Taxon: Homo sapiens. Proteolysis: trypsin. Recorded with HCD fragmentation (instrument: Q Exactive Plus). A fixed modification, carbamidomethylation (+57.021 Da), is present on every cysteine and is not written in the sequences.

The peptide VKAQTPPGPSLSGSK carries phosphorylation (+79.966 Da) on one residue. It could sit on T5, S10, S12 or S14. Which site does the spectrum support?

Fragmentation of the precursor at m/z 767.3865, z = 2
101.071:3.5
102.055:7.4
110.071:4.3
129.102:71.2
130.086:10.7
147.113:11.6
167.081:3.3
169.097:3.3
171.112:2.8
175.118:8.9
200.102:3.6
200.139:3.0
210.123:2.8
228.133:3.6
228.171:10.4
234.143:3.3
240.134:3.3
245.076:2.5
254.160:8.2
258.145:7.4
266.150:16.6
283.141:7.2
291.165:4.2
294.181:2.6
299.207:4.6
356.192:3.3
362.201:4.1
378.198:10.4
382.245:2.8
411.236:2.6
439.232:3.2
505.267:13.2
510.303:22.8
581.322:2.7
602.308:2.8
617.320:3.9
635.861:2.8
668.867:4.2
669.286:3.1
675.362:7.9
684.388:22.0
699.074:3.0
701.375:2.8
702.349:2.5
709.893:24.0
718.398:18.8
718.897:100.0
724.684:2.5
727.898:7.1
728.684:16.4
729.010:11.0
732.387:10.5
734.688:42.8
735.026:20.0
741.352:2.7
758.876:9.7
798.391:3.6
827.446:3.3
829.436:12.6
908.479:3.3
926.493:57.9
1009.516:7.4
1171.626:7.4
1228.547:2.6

The evidence from y8 at 732.387, y9 at 829.436 and y10 at 926.493 fits T5 and not S10. Compatible with y8 at 732.387, y9 at 829.436 and y10 at 926.493: T5. Not compatible: S12. The assignment to T5 agrees with y8 at 732.387, y9 at 829.436 and y10 at 926.493, while the assignment to S14 does not. The peptide is VKAQT[+79.9663]PPGPSLSGSK, with the modification on T5.

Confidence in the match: 0.99
Peaks accounted for: 129.102 y1-18; 926.493 y10; 510.303 b5-98; 718.398 prec-98^2; 505.267 y11-98^2; 829.436 y9; 147.113 y1; 130.086 y1-17; 732.387 y8; 378.198 y4; 228.171 b2; 758.876 prec-17^2; 675.362 y7; 258.145 internal LSG; 299.207 b3; 291.165 y3; 668.867 y14-98^2; 101.071 immonium Q; 234.143 y2; 908.479 y10-18; 240.134 internal LSG-18